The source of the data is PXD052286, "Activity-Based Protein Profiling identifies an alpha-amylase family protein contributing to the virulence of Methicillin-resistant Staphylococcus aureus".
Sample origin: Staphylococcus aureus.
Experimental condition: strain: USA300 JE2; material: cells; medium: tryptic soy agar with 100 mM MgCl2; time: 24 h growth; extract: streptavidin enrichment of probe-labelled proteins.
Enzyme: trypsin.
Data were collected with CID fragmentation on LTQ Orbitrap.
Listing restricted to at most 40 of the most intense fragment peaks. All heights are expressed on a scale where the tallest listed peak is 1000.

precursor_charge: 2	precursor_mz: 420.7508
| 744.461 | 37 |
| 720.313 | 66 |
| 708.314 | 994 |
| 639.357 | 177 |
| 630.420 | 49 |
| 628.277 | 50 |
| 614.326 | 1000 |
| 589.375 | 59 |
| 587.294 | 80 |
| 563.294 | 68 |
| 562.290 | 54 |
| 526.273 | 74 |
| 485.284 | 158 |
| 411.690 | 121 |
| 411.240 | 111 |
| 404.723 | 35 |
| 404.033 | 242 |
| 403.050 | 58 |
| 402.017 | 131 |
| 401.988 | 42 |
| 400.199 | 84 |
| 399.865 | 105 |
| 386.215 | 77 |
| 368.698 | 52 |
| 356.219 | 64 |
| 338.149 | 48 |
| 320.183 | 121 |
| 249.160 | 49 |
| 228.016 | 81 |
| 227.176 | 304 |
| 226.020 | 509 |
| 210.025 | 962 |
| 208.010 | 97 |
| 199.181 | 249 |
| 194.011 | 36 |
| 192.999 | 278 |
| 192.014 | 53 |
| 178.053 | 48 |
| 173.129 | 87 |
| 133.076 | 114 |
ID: IIEVNPR, 0.80
Labelled peaks: 199.18 [a2] | 227.18 [b2] | 356.22 [b3] | 386.22 [y3] | 485.28 [y4] | 614.33 [y5]